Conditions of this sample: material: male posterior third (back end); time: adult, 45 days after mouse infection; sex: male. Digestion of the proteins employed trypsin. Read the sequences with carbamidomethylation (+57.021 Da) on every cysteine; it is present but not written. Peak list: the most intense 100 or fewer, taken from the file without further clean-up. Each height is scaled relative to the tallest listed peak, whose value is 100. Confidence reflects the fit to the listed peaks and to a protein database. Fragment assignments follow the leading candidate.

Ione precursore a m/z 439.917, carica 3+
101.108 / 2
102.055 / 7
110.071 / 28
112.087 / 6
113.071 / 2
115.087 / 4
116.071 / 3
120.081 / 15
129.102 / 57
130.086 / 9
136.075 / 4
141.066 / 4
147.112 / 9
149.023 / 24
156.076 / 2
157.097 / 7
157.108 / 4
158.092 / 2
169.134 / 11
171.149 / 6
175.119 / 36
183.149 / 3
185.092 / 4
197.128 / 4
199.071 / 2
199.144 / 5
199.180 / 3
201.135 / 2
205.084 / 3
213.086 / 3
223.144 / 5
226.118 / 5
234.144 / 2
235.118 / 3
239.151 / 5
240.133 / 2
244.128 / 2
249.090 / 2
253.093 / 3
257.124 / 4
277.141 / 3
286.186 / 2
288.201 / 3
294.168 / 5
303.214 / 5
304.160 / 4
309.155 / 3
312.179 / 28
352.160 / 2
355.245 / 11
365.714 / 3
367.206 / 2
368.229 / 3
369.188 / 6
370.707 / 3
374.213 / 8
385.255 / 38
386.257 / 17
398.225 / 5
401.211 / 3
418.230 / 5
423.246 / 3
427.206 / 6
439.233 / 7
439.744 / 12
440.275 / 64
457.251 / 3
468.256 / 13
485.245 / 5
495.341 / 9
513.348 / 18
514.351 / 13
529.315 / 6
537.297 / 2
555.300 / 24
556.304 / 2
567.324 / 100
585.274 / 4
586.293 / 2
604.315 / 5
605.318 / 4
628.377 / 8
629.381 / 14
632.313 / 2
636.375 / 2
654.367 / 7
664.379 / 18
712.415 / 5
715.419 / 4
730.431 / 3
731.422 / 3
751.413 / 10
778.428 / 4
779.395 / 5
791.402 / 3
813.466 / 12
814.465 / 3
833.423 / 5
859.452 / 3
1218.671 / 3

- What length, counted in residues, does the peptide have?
  11 residues in total.

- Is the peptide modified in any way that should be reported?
  None to report.

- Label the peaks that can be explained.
  147.11: y1 +K | 303.21: y2 +R | 555.30: y4 +DH | 654.37: y5 +V | 751.41: y6 +P | 1218.67: y10 | 199.14: b2 +VV | 355.25: b3 +R | 567.32: b5 +PD | 664.38: b6 +P | 129.10: y1-H2O | 130.09: y1-NH3 | 286.19: y2-NH3 | 423.25: y3-NH3 | 367.21: y6-H2O^2+ | 171.15: a2 | 352.16: internal VDH | 369.19: internal RPD | 468.26: internal VRPD | 605.32: internal PVDHR | 101.11: imm. K | 110.07: imm. H | 112.09: imm. R-NH3 | 556.30: y4 M+1

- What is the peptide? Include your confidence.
  VVRPDPVDHRK
Match confidence: very strong

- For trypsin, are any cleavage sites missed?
  Missed cleavages: 1; C-terminal to R10.

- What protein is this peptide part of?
  Glycine amidinotransferase (A0A3Q0KNU0), residues 126 to 136.

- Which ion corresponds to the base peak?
  Ion b5 is the peak at m/z 567.324: the first 5 residues (VVRPD), charge 1+.